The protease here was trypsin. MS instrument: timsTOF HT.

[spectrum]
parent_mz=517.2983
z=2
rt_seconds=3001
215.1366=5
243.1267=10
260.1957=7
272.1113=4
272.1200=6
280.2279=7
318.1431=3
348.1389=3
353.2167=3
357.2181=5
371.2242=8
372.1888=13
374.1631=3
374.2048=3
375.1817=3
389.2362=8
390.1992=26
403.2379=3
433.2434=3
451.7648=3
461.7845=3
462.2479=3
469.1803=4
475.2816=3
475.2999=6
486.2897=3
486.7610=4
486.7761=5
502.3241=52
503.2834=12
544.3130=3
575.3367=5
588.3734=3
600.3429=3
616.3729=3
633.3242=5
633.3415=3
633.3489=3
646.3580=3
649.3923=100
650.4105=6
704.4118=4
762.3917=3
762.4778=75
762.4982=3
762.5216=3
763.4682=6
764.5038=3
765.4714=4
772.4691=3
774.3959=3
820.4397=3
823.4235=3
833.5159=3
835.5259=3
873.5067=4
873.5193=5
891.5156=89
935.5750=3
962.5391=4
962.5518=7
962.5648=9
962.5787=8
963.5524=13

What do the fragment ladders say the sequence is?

Converting the precursor at m/z 517.2983 (2+) to neutral mass gives 1032.582 Da.

y series | from C-terminus | start H2O + H+ (19.018):
y2 260.1957: +241.1779 = maybe K + L/I; order not shown
y3 389.2362: +129.0405 = E
y4 502.3241: +113.0879 = L/I
y5 649.3923: +147.0682 = F
y6 762.4778: +113.0855 = L/I
y7 891.5156: +129.0378 = E
y8 962.5518: +71.0362 = A
MH+ - last y ion: 71.04 = A

b fragments, read from the N-terminus, starting with one proton (1.007):
b ion 272.1200: +271.1127 = maybe D + R; order not shown
b ion 774.3959: +502.2759 = a stretch of undetermined residues
Beyond the last b ion, up to the whole peptide (MH+, less water): 241.18 = maybe K + L/I; order not shown

So far the sequence reads AAELFLE[241.1779], with masses in place of the unread parts. Each L may be isoleucine.

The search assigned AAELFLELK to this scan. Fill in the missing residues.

241.1779 Da is LK, whose residues add up to 241.179.
Whole peptide: calculated 1032.586 Da, measured 1032.582.

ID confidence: 99%
Fragment annotation: 260.1957 = y2; 272.1200 = b3; 371.2242 = y3-H2O; 372.1888 = int. ELF-H2O; 389.2362 = y3; 390.1992 = int. ELF; 502.3241 = y4; 503.2834 = int. ELFL; 649.3923 = y5; 762.4778 = y6; 774.3959 = b7; 873.5067 = y7-H2O; 891.5156 = y7; 962.5518 = y8